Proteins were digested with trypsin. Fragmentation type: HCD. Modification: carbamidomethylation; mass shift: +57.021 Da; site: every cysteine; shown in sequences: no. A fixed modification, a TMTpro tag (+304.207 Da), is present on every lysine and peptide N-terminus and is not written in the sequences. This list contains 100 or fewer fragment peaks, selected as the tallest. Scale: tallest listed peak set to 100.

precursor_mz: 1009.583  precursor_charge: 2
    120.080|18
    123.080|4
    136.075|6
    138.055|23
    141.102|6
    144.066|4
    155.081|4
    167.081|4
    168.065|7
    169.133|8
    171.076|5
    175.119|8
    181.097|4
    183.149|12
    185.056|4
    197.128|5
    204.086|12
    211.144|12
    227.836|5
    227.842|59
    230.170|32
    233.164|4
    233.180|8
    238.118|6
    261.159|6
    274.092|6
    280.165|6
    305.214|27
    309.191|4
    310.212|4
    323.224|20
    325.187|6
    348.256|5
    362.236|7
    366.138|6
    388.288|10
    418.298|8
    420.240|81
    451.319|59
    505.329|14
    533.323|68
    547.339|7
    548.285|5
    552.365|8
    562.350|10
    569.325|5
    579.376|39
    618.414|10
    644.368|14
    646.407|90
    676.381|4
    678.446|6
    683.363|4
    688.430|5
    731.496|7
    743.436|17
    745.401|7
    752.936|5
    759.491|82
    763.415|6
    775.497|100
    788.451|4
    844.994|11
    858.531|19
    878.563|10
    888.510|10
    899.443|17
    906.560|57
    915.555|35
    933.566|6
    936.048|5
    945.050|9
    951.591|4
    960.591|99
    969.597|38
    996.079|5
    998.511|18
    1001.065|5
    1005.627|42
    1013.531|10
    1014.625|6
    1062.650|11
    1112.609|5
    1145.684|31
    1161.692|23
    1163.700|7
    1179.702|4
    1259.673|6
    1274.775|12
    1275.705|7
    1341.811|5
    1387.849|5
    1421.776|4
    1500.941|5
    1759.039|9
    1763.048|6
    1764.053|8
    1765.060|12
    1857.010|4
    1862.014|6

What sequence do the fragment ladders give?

Neutral mass 2017.151 Da (precursor m/z 1009.583, 2+).

Start at 19.018 (water plus a proton) and follow the y series from the C-terminus:
y1 451.319: +432.301 = K(+304.21)
y2 579.376: +128.057 = Q
y3 678.446: +99.070 = V
y4 775.497: +97.051 = P
y ion 1013.531: +238.034 = a stretch of undetermined residues
y ion 1112.609: +99.078 = V
y ion 1259.673: +147.064 = F
MH+ minus the last y ion: 758.49 = a stretch of undetermined residues

b-ion ladder, read starting at the N-terminus, from a single proton (1.007):
b1 420.240: +419.233 = D with the terminal +304.21
b2 533.323: +113.083 = L/I
b3 646.407: +113.084 = L/I
b4 759.491: +113.084 = L/I
b5 906.560: +147.069 = F
b6 1005.627: +99.067 = V
b7 1062.650: +57.023 = G

Across the two ladders, b 1062.650 to the complement of y 775.497: 181.02 = T(+79.97)

Peptide: DIIIFVGT(ph)PVQK | calculated mass: 2017.151 Da. The steps do not tell L from I, so the letters chosen there are not shown by the ladders.

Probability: 99%
Matched peaks: 120.080 F immonium; 169.133 int PV-CO; 197.128 int PV; 233.164 int IF-CO; 261.159 int IF; 305.214 intact tag; 325.187 int PVQ; 420.240 b_1; 451.319 y_1; 505.329 a_2; 533.323 b_2; 548.285 y_7-NH3^2+; 562.350 y_2-NH3; 579.376 y_2; 618.414 a_3; 646.407 b_3; 678.446 y_3; 731.496 a_4; 759.491 b_4; 775.497 y_4; 858.531 y_5-H3PO4; 878.563 a_5; 906.560 b_5; 915.555 y_6-H3PO4; 960.591 prec-H3PO4^2+; 1001.065 prec-NH3^2+; 1005.627 b_6; 1013.531 y_6; 1014.625 y_7-H3PO4; 1062.650 b_7; 1112.609 y_7; 1145.684 b_8-H3PO4; 1161.692 y_8-H3PO4; 1259.673 y_8; 1274.775 y_9-H3PO4; 1341.811 b_10-H3PO4; 1387.849 y_10-H3PO4; 1421.776 b_10-H2O; 1500.941 y_11-H3PO4